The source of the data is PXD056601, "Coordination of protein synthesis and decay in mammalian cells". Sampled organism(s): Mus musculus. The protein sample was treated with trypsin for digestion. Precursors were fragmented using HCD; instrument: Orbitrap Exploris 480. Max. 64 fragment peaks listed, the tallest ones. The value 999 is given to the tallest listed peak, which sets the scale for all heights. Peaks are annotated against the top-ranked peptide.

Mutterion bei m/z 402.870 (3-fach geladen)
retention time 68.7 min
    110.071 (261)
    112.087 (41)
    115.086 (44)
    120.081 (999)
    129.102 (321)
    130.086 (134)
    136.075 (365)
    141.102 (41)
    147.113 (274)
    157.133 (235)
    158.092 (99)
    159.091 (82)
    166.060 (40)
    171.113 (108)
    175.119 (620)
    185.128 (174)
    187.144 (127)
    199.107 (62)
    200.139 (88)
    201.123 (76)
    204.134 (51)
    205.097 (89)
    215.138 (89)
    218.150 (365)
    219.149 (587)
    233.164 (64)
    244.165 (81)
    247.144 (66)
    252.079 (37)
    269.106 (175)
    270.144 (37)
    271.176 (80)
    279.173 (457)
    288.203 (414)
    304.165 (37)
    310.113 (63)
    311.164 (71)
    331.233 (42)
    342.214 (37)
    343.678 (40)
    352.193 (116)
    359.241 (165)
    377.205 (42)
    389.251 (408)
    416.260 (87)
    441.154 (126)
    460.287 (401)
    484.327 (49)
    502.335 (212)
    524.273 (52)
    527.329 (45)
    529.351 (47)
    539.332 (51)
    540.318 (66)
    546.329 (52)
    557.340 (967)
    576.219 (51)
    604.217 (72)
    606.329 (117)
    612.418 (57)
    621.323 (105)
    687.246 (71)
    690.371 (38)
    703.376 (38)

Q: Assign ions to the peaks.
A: [(175.119, "y1"), (288.203, "y2"), (389.251, "y3"), (502.335, "y4"), (269.106, "b2"), (441.154, "b4"), (604.217, "b5"), (158.092, "y1-NH3"), (271.176, "y2-NH3"), (484.327, "y4-H2O"), (576.219, "a5"), (310.113, "HGD internal"), (110.071, "H immonium"), (112.087, "R-NH3 immonium"), (136.075, "Y immonium")]

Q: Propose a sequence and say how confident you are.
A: {"MHGDYTLTLR": "99%"}